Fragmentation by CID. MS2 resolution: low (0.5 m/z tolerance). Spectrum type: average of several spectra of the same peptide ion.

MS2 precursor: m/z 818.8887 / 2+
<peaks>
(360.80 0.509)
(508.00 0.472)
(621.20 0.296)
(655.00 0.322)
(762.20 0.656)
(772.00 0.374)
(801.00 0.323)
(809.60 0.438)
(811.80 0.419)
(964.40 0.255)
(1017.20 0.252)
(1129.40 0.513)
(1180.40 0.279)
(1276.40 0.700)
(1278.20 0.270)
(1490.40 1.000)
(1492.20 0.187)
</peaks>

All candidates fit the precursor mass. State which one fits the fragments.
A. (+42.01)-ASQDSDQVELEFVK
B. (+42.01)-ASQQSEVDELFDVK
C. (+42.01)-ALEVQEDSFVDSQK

Answer B: (+42.01)-ASQQSEVDELFDVK.

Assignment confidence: 99%
Explained peaks: 360.80 is y3, 508.00 is y4, 621.20 is y5, 964.40 is y8, 1180.40 is y10, 762.20 is y13^2, 772.00 is b7, 1129.40 is b10, 1276.40 is b11, 1490.40 is b13, 655.00 is y11^2 or b6-18, 809.60 is p-18^2